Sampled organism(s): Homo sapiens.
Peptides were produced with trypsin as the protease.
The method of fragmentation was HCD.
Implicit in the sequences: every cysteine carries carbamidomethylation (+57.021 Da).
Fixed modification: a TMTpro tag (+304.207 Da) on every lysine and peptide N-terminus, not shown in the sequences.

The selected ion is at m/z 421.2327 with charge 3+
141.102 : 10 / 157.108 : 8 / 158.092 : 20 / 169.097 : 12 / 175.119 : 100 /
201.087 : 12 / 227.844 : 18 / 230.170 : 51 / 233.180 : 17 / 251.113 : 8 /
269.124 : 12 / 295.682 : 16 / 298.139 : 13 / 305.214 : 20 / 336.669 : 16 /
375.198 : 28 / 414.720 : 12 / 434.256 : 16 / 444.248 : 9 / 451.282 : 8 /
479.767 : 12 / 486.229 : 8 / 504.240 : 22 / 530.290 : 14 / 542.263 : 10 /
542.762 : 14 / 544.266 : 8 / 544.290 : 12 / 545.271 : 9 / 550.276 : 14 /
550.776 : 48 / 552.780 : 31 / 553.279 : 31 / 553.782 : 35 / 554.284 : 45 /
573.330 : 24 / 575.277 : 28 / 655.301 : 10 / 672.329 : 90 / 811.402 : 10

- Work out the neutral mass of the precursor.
  Evaluating 3 × (m/z − 1.00728) gives 1260.676 Da.

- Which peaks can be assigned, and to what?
  175.119: y1 +R; 375.198: y3 +AE; 504.240: y4 +E; 575.277: y5 +A; 672.329: y6 +P; 336.669: y6++; 414.720: y7++ +R; 434.256: b1 +E; 295.682: b2++ +R; 444.248: b5++ +PAE; 479.767: b6++ +A; 544.290: b7++ +E; 157.108: y1-H2O; 158.092: y1-NH3; 486.229: y4-H2O; 655.301: y6-NH3; 811.402: y7-NH3; 573.330: b2-NH3; 141.102: internal PA-CO; 169.097: internal PA; 201.087: internal AE; 298.139: internal PAE; 305.214: tag ion

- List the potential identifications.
  ERPAEAER (almost certain, 99%)

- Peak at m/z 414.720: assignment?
  The peak at m/z 414.720 is the ion y7++, which here means the last 7 residues (RPAEAER), charge 2+.